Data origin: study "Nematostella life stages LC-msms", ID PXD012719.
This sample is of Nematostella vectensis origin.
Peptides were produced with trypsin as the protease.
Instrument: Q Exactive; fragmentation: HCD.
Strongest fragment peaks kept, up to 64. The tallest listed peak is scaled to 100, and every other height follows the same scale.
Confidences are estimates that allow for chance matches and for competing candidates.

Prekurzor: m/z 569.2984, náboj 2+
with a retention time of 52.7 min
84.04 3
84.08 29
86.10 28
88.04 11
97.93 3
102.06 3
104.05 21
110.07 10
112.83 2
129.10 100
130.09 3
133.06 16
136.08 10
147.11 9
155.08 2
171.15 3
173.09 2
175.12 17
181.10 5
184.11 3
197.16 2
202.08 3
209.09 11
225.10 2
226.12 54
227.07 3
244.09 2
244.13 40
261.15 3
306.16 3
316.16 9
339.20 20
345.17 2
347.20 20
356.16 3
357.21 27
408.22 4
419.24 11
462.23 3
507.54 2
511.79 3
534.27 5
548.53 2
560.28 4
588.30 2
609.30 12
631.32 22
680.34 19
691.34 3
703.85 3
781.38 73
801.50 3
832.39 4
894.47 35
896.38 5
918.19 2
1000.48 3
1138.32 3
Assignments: 175.12 is y_1 | 347.20 is y_3 | 462.23 is y_4 | 609.30 is y_5 | 680.34 is y_6 | 781.38 is y_7 | 894.47 is y_8 | 511.79 is y_9 2+ | 244.13 is b_2 | 357.21 is b_3 | 226.12 is b_2-H2O | 339.20 is b_3-H2O | 88.04 is a_1 | 155.08 is int(TA-H2O) | 173.09 is int(TA) | 84.08 is K-NH3 immonium | 86.10 is L/I immonium
Call: DKITAFDATR
Estimated probability: 0.99
Modifications: none | Chemical formula: C49H80N14O17 | Calculated mass: 1136.5826 Da | Bond coverage: 8 of 9 | Protein: PurE domain-containing protein (NEMVEDRAFT_v1g142804, A7T273) | Protein positions: 33-42 | Neutral mass: 1136.582 Da | Residues the ladder does not order: A8-T9